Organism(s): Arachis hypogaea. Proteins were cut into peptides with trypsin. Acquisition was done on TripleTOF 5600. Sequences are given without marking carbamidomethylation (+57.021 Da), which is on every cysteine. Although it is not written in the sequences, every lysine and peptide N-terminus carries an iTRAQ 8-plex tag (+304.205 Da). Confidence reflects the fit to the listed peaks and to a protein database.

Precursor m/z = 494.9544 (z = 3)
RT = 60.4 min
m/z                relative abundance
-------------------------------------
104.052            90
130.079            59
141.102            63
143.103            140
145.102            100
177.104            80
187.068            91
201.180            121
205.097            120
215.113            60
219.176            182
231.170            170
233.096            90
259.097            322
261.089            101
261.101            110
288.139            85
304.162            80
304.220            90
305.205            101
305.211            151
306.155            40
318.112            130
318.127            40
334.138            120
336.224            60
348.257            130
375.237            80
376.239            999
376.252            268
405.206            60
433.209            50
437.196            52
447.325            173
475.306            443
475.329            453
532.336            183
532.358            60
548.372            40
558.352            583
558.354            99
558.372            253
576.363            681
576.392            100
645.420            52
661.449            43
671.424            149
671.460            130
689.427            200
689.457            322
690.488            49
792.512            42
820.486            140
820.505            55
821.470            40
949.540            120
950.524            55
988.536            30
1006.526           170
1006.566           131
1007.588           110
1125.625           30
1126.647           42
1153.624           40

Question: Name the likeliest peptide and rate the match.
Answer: AVTIMEGFVLV
Reliability: almost certain, 99%

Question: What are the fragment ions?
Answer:
104.052: Imm-M
231.170: y2
305.211: whole tag
318.112: int(MEG)
334.138: int(EGF)
348.257: a1
376.252: b1
433.209: int(EGFV)
447.325: a2
548.372: a3
558.354: b3-H2O
576.363: b3
689.457: b4
820.486: b5
949.540: b6
988.536: b7-H2O
1006.566: b7
1125.625: a8
1153.624: b8

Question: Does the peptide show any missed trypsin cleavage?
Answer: No missed cleavages.

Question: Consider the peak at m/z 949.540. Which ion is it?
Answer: m/z: 949.540 | Ion: b6 | Description: the first 6 residues (AVTIME), charge 1+